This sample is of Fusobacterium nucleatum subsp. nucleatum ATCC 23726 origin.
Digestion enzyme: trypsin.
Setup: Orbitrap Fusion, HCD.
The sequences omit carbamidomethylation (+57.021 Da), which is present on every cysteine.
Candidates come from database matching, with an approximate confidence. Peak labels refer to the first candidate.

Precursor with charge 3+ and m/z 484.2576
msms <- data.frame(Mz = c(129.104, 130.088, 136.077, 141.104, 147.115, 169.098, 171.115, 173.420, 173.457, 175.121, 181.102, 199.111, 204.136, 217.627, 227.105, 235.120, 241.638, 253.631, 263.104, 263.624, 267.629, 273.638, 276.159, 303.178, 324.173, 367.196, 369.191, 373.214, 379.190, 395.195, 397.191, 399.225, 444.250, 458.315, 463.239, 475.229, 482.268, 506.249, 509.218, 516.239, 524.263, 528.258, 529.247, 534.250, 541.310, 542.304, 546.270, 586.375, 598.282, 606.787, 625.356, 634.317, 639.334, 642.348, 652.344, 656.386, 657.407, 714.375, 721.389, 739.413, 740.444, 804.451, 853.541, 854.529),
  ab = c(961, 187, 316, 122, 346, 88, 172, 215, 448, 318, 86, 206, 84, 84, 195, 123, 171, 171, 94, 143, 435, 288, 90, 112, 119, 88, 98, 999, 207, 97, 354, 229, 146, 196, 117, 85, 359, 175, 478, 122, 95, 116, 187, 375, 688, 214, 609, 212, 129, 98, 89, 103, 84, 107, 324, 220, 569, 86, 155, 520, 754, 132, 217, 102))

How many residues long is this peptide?
Its length is 13 residues.

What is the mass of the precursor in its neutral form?
By the relation M = (m/z − 1.00728) × 3, M is 1449.751 Da.

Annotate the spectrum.
  175.121 y1
  267.629 b5^2
  324.173 b6^2
  369.191 a4
  397.191 b4
  458.315 y4
  516.239 b5-H2O
  534.250 b5
  586.375 y5
  657.407 y6
  804.451 y7
  853.541 y8-CH4SO

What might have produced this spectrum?
HSTAHLM[+15.9949]AQAVLR
Assignment confidence: almost certain